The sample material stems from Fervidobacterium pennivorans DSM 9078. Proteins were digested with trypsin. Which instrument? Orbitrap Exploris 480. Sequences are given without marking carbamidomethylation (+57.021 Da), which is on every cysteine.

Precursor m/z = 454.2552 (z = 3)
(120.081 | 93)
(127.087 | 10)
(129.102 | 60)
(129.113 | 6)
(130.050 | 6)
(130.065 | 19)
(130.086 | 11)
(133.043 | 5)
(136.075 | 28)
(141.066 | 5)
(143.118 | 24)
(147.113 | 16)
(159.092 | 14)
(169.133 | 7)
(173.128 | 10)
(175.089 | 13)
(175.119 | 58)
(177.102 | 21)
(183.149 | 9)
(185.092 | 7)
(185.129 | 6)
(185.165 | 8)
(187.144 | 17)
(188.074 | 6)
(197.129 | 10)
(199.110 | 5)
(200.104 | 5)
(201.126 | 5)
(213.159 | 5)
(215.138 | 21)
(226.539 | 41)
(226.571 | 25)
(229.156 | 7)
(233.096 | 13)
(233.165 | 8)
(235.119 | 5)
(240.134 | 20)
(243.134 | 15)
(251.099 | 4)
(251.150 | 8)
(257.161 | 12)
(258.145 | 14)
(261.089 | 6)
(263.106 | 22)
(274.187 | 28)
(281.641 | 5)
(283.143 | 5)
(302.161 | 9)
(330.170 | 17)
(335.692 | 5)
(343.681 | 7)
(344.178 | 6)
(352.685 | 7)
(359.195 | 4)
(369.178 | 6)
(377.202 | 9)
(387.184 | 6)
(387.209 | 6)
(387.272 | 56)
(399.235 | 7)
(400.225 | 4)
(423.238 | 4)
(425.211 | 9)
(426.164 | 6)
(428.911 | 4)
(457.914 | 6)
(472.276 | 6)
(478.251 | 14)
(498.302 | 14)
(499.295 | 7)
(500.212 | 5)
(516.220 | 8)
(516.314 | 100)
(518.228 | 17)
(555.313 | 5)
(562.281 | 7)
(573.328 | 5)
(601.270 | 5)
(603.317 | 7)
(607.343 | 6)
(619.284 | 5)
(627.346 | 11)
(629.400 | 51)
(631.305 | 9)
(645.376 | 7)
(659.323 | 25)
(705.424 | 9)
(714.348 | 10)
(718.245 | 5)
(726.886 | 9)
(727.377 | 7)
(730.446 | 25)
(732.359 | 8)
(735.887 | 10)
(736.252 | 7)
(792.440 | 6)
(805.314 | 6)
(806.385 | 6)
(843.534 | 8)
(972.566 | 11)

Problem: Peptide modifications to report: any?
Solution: No, nothing to report.

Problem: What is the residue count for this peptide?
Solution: The peptide has 11 residues.

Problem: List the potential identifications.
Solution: {"MEKEITLELVR": "99%"}

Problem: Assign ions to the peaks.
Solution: 175.119 = y1 +R, 274.187 = y2 +V, 387.272 = y3 +L, 516.314 = y4 +E, 629.400 = y5 +L, 730.446 = y6 +T, 843.534 = y7 +I, 972.566 = y8 +E, 261.089 = b2 +ME, 518.228 = b4 +KE, 732.359 = b6 +IT, 257.161 = y2-17, 498.302 = y4-18, 500.212 = b4-18, 714.348 = b6-18, 233.096 = a2, 472.276 = KEIT internal, 129.113 = imm(R)

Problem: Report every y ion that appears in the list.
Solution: y1, y2, y3, y4, y5, y6, y7 and y8.

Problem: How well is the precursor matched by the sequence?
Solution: m/z (calc) = 454.2550; error = +0.4 ppm.